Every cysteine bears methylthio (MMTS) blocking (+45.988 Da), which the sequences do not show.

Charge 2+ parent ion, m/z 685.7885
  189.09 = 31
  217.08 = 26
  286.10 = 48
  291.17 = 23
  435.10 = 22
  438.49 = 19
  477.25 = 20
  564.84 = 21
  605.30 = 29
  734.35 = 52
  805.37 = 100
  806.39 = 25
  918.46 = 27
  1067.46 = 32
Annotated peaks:
* 189.09 = a2
* 217.08 = b2
* 286.10 = b3-H2O
* 291.17 = y3
* 435.10 = b4-H2O
* 477.25 = y4
* 605.30 = y5
* 734.35 = y6
* 805.37 = y7
* 918.46 = y8
* 1067.46 = y9
Best match: DTSCLAEQWSGK (firm)
Mods: only the fixed ones | Formula: C56H87N15O21S2 | Calculated mass: 1369.5642 Da | Precursor error: -1.3 ppm | Explained intensity: 86% | Bond coverage: 8 of 11 | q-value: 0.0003 | Measured neutral mass: 1369.562 Da

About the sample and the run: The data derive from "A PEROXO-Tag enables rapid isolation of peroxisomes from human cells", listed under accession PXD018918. Species: Homo sapiens. Sample details: strain: HEK293T; material: whole-cell lysate; extract: none (whole-cell digest); pool: Control-PEROXO and HA-PEROXO cells combined, high pH fractionated. Proteins were subjected to digestion with trypsin. Spectra from Q Exactive HF-X.